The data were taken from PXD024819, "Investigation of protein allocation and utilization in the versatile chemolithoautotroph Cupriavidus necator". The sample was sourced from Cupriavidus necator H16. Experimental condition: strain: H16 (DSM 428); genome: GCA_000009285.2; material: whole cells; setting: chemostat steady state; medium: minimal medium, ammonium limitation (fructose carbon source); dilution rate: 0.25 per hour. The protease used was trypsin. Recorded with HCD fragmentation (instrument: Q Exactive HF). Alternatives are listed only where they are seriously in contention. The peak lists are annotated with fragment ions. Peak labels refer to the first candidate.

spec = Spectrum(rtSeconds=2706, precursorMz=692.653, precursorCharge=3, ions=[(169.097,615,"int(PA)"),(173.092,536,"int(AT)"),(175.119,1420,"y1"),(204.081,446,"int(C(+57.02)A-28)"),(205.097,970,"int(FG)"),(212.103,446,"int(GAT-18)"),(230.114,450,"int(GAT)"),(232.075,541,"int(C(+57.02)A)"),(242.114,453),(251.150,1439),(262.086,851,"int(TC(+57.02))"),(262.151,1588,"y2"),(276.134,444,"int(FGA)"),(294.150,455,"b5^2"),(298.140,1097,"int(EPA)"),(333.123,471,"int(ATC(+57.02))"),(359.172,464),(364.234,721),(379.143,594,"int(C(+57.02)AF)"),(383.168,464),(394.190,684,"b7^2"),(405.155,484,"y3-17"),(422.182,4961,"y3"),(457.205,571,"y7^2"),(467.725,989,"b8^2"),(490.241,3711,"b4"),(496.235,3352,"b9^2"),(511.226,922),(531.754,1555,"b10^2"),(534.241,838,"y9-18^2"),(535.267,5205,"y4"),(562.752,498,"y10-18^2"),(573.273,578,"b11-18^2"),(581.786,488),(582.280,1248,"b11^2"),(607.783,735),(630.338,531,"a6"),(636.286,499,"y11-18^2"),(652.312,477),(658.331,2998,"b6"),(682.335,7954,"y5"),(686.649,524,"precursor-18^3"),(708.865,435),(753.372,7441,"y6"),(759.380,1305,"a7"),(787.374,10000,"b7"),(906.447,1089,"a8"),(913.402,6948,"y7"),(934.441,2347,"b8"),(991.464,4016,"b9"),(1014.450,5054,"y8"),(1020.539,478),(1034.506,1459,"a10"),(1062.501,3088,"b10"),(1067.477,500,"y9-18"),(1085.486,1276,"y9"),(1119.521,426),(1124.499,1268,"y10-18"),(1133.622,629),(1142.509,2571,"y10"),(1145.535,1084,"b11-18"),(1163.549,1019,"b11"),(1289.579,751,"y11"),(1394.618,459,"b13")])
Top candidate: RFGEPAEFGATC(+57.02)AFLC(+57.02)SR [0.99]
Mods: carbamidomethylation on C12 and carbamidomethylation on C16
Theoretical neutral mass: 2074.9353 Da
Intensity explained: 92%
Bonds covered: 14 of 17
Residues whose order the peaks leave open: R1-E4